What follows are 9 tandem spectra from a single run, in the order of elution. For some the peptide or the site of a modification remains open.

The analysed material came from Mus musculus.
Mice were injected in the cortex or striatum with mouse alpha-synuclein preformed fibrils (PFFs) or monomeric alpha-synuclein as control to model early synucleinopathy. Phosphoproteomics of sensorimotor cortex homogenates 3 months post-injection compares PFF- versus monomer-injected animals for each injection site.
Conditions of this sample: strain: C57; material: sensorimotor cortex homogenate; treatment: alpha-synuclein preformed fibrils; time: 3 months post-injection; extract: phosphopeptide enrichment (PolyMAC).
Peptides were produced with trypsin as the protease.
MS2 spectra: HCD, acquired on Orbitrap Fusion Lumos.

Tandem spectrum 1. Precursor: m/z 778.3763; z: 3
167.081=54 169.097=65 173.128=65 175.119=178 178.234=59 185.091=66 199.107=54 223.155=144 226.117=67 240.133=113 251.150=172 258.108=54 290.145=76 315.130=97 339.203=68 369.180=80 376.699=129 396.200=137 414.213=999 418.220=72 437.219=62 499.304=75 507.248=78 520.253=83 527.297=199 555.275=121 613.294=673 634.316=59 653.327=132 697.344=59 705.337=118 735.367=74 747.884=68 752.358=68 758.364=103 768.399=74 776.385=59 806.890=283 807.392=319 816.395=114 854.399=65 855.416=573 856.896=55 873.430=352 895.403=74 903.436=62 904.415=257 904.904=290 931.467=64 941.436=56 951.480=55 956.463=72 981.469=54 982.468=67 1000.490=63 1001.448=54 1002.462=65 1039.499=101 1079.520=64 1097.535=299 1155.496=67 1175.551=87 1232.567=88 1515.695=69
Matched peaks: none made
Candidate: not identified
Precursor neutral mass: 2332.107 Da

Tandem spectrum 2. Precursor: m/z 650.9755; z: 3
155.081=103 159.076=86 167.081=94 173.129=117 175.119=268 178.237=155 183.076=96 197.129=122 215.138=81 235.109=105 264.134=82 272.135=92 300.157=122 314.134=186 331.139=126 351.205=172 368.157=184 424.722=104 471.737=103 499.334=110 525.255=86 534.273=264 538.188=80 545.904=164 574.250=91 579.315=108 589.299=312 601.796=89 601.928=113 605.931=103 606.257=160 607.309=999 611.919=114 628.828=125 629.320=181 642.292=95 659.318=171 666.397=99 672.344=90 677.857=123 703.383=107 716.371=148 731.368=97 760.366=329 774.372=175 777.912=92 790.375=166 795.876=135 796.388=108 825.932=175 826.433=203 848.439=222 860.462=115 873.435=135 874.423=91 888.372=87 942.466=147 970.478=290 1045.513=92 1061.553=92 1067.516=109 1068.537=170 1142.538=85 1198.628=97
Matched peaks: 175.119 is y1 +R | 774.372 is y6 | 873.435 is y7 +V | 970.478 is y8 +P | 534.273 is y9++ +P | 760.366 is y13++ | 159.076 is b2 +SA | 716.371 is b8
Candidate: SASQGALTS[Phospho]PPVSFNNHR with an M+1 precursor, 55%; SASQGALT[Phospho]SPPVSFNNHR with an M+1 precursor, 10%; SAS[Phospho]QGALTSPPVSFNNHR with an M+1 precursor, 5%
Precursor neutral mass: 1949.905 Da (M+1 peak)

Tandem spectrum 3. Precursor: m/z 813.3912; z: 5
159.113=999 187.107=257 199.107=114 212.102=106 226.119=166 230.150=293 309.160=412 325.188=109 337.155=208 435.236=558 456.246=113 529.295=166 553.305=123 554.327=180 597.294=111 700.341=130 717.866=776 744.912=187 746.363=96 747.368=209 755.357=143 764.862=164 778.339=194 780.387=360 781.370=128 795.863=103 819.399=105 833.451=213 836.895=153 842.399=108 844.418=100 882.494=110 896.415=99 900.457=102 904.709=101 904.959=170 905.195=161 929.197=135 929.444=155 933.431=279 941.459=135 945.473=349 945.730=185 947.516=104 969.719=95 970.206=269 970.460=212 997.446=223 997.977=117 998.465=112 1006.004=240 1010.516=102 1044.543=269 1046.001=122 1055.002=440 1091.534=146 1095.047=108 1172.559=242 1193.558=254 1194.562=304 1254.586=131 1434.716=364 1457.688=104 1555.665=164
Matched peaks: 1010.516 is y8 | 1434.716 is y12 | 717.866 is y12++ | 945.473 is y16++ | 1044.543 is y18++ +PT | 1095.047 is y19++ +T | 187.107 is b2 +SV | 819.399 is b15-H3PO4++ | 159.113 is a2 | 456.246 is internal PETK
Candidate: SVYGLQNDIRSHS[Phospho]PTHTPTPETKPPTEDELHQQIK with an M+2 precursor, 30%; SVYGLQNDIRSHSPT[Phospho]HTPTPETKPPTEDELHQQIK with an M+2 precursor, 10%; SVY[Phospho]GLQNDIRSHSPTHTPTPETKPPTEDELHQQIK with an M+2 precursor, 10%; SVYGLQNDIRS[Phospho]HSPTHTPTPETKPPTEDELHQQIK with an M+2 precursor, 5%
Precursor neutral mass: 4061.920 Da (M+2 peak)

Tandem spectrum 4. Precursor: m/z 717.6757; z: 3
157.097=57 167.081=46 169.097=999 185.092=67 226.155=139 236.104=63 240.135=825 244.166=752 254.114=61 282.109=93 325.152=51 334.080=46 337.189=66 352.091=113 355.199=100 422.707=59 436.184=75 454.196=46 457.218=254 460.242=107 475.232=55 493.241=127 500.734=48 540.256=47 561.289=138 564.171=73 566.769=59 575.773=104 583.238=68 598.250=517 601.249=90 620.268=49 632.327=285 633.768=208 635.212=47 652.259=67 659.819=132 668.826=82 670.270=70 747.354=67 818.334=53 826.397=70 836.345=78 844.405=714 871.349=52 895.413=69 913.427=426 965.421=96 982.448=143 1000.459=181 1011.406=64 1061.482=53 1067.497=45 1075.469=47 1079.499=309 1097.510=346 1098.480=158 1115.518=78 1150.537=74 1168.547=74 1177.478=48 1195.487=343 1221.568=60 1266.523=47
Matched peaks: 818.334 is b8
Candidate: GDGDLSC[Carbamidomethyl]INGDIEVRKSC[Carbamidomethyl]R, 30%
Precursor neutral mass: 2150.005 Da

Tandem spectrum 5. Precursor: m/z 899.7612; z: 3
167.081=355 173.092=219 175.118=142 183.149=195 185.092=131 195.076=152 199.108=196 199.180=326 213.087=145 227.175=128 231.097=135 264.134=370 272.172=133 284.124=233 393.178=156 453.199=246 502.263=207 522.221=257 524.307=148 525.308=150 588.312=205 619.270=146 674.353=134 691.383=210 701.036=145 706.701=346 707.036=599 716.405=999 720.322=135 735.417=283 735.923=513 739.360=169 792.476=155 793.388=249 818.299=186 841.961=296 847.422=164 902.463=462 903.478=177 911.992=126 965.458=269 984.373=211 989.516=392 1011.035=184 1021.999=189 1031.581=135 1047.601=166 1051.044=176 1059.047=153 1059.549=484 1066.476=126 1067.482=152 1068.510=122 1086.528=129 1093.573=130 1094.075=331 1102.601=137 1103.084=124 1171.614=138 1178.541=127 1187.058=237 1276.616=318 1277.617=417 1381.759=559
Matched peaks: 175.118 is y1 +R | 502.263 is y4 +PET | 793.388 is y6 +YQ | 1066.476 is y9 +SAD | 1276.616 is y11 +PL | 1178.541 is y21++ | 227.175 is b2 +LI | 199.180 is a2 | 1067.482 is y9 13C | 1277.617 is y11 13C
Candidate: LINSELGS[Phospho]PSRADPLSADYQPETR with an M+1 precursor, 30%; LINS[Phospho]ELGSPSRADPLSADYQPETR with an M+1 precursor, 10%; LINSELGSPS[Phospho]RADPLSADYQPETR with an M+1 precursor, 10%
Precursor neutral mass: 2696.262 Da (M+1 peak)

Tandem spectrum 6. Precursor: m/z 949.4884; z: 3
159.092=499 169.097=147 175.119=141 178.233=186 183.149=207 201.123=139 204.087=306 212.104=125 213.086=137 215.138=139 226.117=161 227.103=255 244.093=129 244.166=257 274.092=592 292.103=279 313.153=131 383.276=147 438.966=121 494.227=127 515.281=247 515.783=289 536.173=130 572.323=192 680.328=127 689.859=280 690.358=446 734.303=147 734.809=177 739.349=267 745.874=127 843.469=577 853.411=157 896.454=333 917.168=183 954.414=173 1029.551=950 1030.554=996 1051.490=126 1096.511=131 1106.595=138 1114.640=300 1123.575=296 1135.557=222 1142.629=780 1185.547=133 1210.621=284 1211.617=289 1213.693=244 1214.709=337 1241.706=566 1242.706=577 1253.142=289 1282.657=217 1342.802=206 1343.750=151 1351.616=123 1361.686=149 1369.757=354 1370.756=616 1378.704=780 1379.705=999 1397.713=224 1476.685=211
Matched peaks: 244.166 is y2 +PK | 1476.685 is y15 | 383.276 is b3 +LIR | 843.469 is b7 | 1029.551 is b8 +W | 515.281 is b8++ | 1142.629 is b9 +I | 1241.706 is b10 +V | 1369.757 is b11 +Q | 896.454 is y9-H3PO4 | 1123.575 is y12-H3PO4 | 1210.621 is y13-H3PO4 | 1378.704 is y15-H3PO4 | 689.859 is y15-H3PO4++ | 1114.640 is a9 | 226.117 is internal PGA | 313.153 is internal PASG | 159.092 is imm. W | 515.783 is b8++ 13C | 690.358 is y15-H3PO4++ 13C | 1030.554 is b8 13C | 1211.617 is y13-H3PO4 13C | 1242.706 is b10 13C | 1370.756 is b11 13C | 1379.705 is y15-H3PO4 13C
Candidate: LIRPEYAWIVQPASGAVSDRPGAS[Phospho]PK with an M+1 precursor, 75%; LIRPEYAWIVQPASGAVS[Phospho]DRPGASPK with an M+1 precursor, 15%
Precursor neutral mass: 2845.443 Da (M+1 peak)

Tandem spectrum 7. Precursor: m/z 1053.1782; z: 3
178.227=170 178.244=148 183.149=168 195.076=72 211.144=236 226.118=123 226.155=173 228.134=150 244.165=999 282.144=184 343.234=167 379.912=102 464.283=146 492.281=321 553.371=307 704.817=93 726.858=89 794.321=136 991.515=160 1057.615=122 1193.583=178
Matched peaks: 244.165 is y2 +PK | 343.234 is y3 +V | 553.371 is y5 +PI | 228.134 is b2 +VQ | 226.155 is y2-H2O | 183.149 is internal PL-CO | 211.144 is internal PL | 226.118 is internal QP | 282.144 is internal PPS | 492.281 is internal PPSPL
Candidate: VQPPSPLPSSIDSNSS[Phospho]PEEATQFQPIVPK with an M+1 precursor, 20%; VQPPS[Phospho]PLPSSIDSNSSPEEATQFQPIVPK with an M+1 precursor, 15%; VQPPSPLPSSIDSNS[Phospho]SPEEATQFQPIVPK with an M+1 precursor, 5%
Precursor neutral mass: 3156.513 Da (M+1 peak)

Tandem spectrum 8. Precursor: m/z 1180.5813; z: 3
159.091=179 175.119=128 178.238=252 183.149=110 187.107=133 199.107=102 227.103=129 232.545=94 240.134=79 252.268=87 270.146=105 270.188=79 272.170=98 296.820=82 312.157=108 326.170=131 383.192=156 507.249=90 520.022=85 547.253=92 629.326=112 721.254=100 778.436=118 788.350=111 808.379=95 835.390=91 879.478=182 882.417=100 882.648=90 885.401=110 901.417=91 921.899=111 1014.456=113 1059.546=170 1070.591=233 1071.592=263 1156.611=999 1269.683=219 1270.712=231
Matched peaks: 175.119 is y1 +R | 272.170 is y2 +P | 1059.546 is y10 | 1156.611 is y11 +P | 1269.683 is y12 +L | 901.417 is b8 | 326.170 is internal PID | 383.192 is internal GPID
Candidate: SEEDKQLANS[Phospho]LESVGPIDYILPSC[Carbamidomethyl]GIIVSAPR with an M+2 precursor, 20%; SEEDKQLANSLES[Phospho]VGPIDYILPSC[Carbamidomethyl]GIIVSAPR with an M+2 precursor, 20%; SEEDKQLANSLESVGPIDY[Phospho]ILPSC[Carbamidomethyl]GIIVSAPR with an M+2 precursor, 10%; S[Phospho]EEDKQLANSLESVGPIDYILPSC[Carbamidomethyl]GIIVSAPR with an M+2 precursor, 5%
Precursor neutral mass: 3538.722 Da (M+2 peak)

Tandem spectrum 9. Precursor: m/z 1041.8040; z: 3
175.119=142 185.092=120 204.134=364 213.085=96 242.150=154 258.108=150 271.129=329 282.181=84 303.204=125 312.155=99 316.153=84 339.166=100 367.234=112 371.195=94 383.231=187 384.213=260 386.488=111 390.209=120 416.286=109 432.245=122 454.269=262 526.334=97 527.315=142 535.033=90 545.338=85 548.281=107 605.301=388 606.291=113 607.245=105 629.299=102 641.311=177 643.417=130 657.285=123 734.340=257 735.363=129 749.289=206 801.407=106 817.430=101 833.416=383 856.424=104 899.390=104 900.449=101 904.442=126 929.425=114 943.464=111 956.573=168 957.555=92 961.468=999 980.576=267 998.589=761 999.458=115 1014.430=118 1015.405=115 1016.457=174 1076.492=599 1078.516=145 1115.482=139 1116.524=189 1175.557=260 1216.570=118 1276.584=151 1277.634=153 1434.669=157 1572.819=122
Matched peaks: 175.119 is y1 +R | 390.209 is y4 +GTG | 548.281 is y6 +SA | 605.301 is y7 +G | 734.340 is y8 +E | 833.416 is y9 +V | 904.442 is y10 +A | 961.468 is y11 +G | 1076.492 is y12 +N[Deamidated] | 1175.557 is y13 +V | 1434.669 is y16 +SAT | 185.092 is b2 +SP | 943.464 is y11-H2O | 749.289 is b7-H3PO4 | 1016.457 is b10-H3PO4 | 282.181 is internal LPA | 367.234 is internal PAVV
Candidate: SPS[Phospho]QS[Phospho]SLPAVVVETFSATVN[Deamidated]GAVEGSAGTGR, 90%
Precursor neutral mass: 3122.390 Da
Order not shown by the fragments: S1-P2, S3-F15, S16-T18, S26-A27, G28-G30